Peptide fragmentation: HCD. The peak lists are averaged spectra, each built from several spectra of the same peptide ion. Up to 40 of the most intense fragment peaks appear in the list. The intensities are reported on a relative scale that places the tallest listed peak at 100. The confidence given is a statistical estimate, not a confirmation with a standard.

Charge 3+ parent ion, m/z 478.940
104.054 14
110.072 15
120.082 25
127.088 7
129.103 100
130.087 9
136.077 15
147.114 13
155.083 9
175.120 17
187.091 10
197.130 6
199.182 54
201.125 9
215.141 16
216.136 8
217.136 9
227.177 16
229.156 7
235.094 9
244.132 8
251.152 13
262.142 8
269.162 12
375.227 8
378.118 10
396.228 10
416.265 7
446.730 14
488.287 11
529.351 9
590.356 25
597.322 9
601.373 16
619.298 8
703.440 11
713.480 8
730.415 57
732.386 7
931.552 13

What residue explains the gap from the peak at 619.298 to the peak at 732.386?
Subtraction gives 113.088, which matches the residue mass of leucine or isoleucine (L/I) (113.084).

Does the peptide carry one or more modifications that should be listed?
No modifications to list.

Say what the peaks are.
129.103 y1-H2O | 590.356 y5 | 104.054 imm(M) | 147.114 y1 | 931.552 y8 | 703.440 y6 | 378.118 internal MMD | 130.087 y1-NH3 | 597.322 y10++ | 262.142 y2 | 375.227 y3 | 619.298 b5 | 244.132 y2-H2O | 732.386 b6

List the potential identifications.
LKMMDLISKIDK (prob. 99%)

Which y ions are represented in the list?
y1, y2, y3, y5, y6, y8 and y10.

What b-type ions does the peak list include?
b5 and b6.

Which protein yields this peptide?
PTS system mannose-specific EIIAB component (manX, P69797), residues 312 to 323.

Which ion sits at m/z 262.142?
mz=262.142; ion=y2; description=the last 2 residues (DK), charge 1+